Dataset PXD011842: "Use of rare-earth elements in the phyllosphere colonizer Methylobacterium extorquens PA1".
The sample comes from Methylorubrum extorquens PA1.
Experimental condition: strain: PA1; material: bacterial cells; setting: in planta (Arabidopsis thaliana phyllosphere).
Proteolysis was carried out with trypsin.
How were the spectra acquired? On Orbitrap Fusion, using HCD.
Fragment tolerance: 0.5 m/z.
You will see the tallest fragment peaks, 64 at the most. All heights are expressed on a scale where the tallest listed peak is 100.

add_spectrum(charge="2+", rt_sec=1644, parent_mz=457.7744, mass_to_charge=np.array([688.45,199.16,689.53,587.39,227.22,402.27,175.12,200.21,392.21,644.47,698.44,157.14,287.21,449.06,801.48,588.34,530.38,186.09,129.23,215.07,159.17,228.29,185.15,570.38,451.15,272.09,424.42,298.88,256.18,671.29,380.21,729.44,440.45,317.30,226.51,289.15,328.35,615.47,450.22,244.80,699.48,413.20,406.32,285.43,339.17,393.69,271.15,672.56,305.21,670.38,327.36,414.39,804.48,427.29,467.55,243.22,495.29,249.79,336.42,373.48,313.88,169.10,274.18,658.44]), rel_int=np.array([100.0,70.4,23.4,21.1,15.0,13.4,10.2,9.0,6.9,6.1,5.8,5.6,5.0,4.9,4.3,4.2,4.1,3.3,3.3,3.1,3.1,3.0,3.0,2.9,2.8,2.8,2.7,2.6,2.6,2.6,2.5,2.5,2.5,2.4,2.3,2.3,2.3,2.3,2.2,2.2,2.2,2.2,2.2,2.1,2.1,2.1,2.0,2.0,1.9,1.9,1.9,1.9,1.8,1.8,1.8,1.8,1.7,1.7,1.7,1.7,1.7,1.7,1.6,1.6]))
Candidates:
1. LITGQINR 99%
Modifications: none
Bonds covered: 7 of 7
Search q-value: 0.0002
Measured neutral mass: 913.534 Da
Residues the ladder does not order: none
Peak assignments: [(157.14, "y1-H2O"), (175.12, "y1"), (199.16, "a2"), (227.22, "b2"), (271.15, "y2-H2O"), (289.15, "y2"), (328.35, "b3"), (402.27, "y3"), (530.38, "y4"), (570.38, "y5-NH3"), (587.39, "y5"), (588.34, "y5 isotope"), (688.45, "y6"), (689.53, "y6 isotope"), (801.48, "y7")]